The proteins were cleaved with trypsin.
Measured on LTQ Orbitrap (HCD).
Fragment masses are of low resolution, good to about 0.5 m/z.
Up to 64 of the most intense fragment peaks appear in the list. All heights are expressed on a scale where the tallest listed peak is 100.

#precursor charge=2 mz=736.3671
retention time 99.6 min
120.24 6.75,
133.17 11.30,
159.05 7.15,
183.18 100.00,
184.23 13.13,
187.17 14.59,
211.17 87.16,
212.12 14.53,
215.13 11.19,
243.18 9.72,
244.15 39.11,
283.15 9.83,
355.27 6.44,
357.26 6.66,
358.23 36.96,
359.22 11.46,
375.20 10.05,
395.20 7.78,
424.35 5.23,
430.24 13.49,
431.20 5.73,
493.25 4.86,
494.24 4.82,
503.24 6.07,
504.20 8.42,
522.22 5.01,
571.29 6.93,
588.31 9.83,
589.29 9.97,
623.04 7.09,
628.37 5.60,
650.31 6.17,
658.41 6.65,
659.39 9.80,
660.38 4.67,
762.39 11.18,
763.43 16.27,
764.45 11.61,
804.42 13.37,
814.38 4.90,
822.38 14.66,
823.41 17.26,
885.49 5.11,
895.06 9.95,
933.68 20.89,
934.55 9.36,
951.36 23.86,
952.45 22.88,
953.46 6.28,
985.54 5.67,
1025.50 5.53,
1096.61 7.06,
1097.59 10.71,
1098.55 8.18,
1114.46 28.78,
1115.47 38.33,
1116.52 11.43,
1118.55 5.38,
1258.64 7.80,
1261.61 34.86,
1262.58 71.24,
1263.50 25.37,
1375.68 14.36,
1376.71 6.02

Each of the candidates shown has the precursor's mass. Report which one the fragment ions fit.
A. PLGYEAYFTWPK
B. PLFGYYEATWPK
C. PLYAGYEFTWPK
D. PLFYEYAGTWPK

Candidate D, PLFYEYAGTWPK.

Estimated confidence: confident, 99%
Marked peaks:
183.18	a2
211.17	b2
244.15	y2
358.23	b3
1261.61	y10
1114.46	y9
951.36	y8
822.38	y7
430.24	y3
804.42	y7-H2O
359.22	b3 isotope
588.31	y5
659.39	y6
504.20	b4-NH3
159.05	imm W
1096.61	y9-H2O
571.29	y5-NH3
120.24	imm F
650.31	b5
503.24	b4-H2O
1025.50	b9-NH3
493.25	a4
660.38	y6 isotope